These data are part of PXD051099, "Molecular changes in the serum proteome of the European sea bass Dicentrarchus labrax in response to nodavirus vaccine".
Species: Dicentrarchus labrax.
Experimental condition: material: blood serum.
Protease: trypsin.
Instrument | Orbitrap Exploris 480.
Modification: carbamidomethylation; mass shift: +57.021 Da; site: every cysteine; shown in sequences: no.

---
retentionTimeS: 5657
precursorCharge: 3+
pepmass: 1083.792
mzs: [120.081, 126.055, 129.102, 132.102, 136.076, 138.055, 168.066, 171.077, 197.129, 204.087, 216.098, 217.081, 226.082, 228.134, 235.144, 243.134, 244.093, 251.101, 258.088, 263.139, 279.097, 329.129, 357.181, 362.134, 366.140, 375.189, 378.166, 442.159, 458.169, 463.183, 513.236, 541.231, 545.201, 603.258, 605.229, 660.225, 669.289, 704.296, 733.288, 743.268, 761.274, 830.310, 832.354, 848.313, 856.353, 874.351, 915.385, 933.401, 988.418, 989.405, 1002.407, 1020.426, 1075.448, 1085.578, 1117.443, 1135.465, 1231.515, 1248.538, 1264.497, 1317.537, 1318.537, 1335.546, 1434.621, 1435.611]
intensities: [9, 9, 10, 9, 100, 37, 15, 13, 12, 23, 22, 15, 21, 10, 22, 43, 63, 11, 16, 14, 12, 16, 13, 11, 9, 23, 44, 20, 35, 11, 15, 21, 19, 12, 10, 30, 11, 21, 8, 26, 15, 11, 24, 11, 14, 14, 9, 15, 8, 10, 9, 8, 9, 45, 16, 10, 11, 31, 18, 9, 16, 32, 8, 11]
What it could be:
- VYDYYQTSDEAVTDYTSPCAESDTINEL (secure, 99%)
Modifications: only the fixed ones; Cleavages seen: 14 of 27; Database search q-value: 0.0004; Source protein: Alpha-2-macroglobulin (LOC127362918, A0A8P4G962); Stretches of unproven order: V1-Y2, T13-S17, P18-I25, N26-E27
Marked peaks:
132.102 → y1
136.076 → immonium Y
216.098 → int(NE-28)
217.081 → int(TD)
226.082 → int(NE-18)
228.134 → int(IN)
235.144 → a2
243.134 → y2-18
244.093 → int(NE)
251.101 → int(YD-28)
263.139 → b2
279.097 → int(YD)
329.129 → int(PCA)
357.181 → y3-18
375.189 → y3
378.166 → b3
442.159 → int(YDY)
458.169 → int(PCAE)
513.236 → a4
541.231 → b4
545.201 → int(PCAES)
605.229 → int(YDYY)
704.296 → b5
832.354 → b6
915.385 → b7-18
933.401 → b7
1002.407 → b8-18
1020.426 → b8
1117.443 → b9-18
1135.465 → b9
1231.515 → y11-17
1248.538 → y11
1264.497 → b10
1317.537 → b11-18
1318.537 → b11-17
1335.546 → b11
1434.621 → b12